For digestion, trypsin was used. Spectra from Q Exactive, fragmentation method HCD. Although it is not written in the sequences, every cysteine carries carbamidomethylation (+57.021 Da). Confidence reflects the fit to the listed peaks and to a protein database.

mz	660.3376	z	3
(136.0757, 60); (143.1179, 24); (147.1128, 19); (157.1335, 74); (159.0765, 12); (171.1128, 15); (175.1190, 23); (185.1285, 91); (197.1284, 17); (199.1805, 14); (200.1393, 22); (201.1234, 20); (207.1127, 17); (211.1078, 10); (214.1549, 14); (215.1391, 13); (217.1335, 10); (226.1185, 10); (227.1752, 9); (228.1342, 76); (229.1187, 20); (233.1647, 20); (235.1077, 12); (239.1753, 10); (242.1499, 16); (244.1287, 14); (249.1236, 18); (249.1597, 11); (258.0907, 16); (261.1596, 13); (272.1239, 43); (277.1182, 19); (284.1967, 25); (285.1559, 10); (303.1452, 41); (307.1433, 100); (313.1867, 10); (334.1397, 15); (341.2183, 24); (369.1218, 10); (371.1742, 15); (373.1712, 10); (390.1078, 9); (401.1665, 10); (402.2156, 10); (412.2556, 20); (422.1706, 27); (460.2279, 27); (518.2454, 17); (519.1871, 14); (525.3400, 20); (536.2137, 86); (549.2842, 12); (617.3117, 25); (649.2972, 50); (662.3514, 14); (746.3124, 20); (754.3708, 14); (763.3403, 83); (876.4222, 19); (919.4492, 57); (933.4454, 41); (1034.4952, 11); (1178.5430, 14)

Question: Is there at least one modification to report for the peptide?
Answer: No, there is none to report.

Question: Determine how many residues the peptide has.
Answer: Number of residues: 18.

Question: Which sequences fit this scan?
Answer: ALVQLFEGSTGLNINDCK (confident, 99%)

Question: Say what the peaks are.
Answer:
143.12  internal GL-CO
147.11  y(1)
157.13  a(2)
159.08  internal TG
171.11  internal GL
185.13  b(2)
200.14  internal VQ-CO
214.15  internal QL-CO
228.13  internal VQ
233.16  internal LF-CO
242.15  internal QL
249.12  internal FE-CO
261.16  internal LF
277.12  internal FE
284.20  b(3)
285.16  internal GLN
307.14  y(2)
334.14  internal FEG
341.22  internal LVQ
373.17  y(6)-H2O 2+
390.11  internal NDC
412.26  b(4)
422.17  y(3)
519.19  y(4)-NH3
525.34  b(5)
536.21  y(4)
649.30  y(5)
746.31  y(6)-NH3
763.34  y(6)
876.42  y(7)
933.45  y(8)
1034.50  y(9)
1178.54  y(11)